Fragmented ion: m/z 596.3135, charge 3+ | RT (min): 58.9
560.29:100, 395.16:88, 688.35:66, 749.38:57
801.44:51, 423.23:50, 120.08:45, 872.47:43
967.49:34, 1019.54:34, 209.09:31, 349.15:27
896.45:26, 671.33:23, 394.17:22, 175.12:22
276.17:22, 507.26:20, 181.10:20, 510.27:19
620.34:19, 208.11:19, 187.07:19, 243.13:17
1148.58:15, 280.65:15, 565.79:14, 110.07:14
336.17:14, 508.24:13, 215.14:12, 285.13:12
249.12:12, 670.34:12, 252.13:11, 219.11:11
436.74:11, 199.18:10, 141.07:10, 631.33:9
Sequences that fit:
* QPADLLEFALQHFTR as its M+1 isotope (0.90)
Mods: none
Explained intensity: 90%
Residues the ladder does not order: Q1-L5
Assigned peaks:
  110.07 imm H
  120.08 imm F
  175.12 y1
  187.07 internal-AD
  208.11 b2-H2O
  209.09 b2-NH3
  215.14 internal-LE-CO
  219.11 internal-FA
  243.13 internal-LE
  249.12 internal-FT
  276.17 y2
  280.65 y4^2
  285.13 internal-HF
  394.17 b4-H2O
  395.16 b4-NH3
  423.23 y3
  436.74 y7^2
  507.26 b5-H2O
  510.27 y8^2
  560.29 y4
  565.79 y9-H2O^2
  620.34 b6-H2O
  631.33 y10^2
  670.34 y5-H2O
  671.33 y5-NH3
  688.35 y5
  749.38 b7-H2O
  801.44 y6
  872.47 y7
  896.45 b8-H2O
  967.49 b9-H2O
  1019.54 y8
  1148.58 y9

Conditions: Derived from Homo sapiens. Fragmented using HCD.